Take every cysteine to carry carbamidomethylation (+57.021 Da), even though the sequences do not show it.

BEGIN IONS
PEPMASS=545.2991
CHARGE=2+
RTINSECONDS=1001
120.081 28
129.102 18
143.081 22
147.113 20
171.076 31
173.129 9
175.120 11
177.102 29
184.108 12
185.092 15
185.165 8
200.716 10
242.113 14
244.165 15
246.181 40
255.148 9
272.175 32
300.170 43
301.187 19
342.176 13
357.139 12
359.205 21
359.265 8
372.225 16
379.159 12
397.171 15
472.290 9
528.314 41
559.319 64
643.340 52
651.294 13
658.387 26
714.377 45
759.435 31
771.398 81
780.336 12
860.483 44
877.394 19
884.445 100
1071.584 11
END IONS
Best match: QTTTVSLPSR, secure
Modified residues: none; Chemical formula: C45H80N14O17; Calculated monoisotopic mass: 1088.5826 Da; Precursor mass error: +1.0 ppm; Cleavages seen: 7 of 9; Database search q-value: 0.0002; Organism: Apis mellifera; Neutral mass: 1088.584 Da
Assignments: 175.120 = y1, 342.176 = y3-17, 359.205 = y3, 472.290 = y4, 559.319 = y5, 658.387 = y6, 714.377 = b7-17, 759.435 = y7, 860.483 = y8

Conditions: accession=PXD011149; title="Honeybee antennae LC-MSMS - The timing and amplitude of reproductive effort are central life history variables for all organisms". The sample material stems from Apis mellifera. The peptides come from proteins digested with trypsin. Instrument | Q Exactive.